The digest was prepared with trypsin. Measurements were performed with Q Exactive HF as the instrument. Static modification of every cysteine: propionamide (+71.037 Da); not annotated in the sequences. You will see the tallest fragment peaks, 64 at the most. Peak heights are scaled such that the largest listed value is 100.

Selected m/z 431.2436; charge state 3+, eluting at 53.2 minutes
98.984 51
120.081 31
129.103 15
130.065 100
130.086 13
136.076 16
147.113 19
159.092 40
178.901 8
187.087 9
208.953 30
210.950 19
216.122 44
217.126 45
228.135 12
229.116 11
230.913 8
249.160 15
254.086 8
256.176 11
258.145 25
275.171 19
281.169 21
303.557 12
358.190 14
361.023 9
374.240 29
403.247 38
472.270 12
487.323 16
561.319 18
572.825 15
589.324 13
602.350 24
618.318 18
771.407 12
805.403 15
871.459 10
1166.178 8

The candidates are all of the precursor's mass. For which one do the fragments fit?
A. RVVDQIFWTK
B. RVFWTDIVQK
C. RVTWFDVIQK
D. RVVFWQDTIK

Choice B, RVFWTDIVQK.

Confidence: 99%
Peak labels:
- 120.081: b2-NH3²⁺
- 129.103: y1-H2O
- 130.086: y1-NH3
- 147.113: y1
- 159.092: imm W
- 256.176: b2
- 258.145: y2-NH3
- 275.171: y2
- 374.240: y3
- 403.247: b3
- 487.323: y4
- 589.324: b4
- 602.350: y5
- 805.403: b6
- 871.459: y7-H2O